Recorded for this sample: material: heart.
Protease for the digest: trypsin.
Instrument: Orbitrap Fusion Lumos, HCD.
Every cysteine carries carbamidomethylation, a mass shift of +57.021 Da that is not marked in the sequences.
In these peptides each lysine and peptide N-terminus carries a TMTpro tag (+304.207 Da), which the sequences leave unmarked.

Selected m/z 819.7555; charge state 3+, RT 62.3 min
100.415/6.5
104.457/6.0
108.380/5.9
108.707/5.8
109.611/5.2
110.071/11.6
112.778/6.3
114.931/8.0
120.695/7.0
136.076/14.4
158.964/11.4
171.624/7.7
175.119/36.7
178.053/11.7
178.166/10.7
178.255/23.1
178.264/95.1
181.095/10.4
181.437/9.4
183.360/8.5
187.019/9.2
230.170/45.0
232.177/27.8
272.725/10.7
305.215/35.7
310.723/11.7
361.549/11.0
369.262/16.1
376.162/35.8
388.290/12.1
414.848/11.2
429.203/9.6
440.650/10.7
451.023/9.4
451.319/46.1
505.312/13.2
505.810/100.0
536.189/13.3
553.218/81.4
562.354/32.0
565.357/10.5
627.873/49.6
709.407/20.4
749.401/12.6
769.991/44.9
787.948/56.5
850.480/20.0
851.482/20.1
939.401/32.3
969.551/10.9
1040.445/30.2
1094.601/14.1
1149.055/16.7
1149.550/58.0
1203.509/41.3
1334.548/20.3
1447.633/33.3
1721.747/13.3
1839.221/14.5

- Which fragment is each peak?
  y1 (175.12) | y3 (553.22) | y7 (939.40) | y8 (1040.45) | y9 (1203.51) | y10 (1334.55) | y11 (1447.63) | b1++ (369.26) | b4++ (505.81) | b5++ (562.35) | b6++ (627.87) | b7++ (709.41) | y2-NH3 (376.16) | y3-NH3 (536.19) | Imm-Y (136.08) | whole tag (305.22)

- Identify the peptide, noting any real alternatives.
  KGTDIMYTGTLDCW(diox)R
Estimated confidence: fairly confident, 90%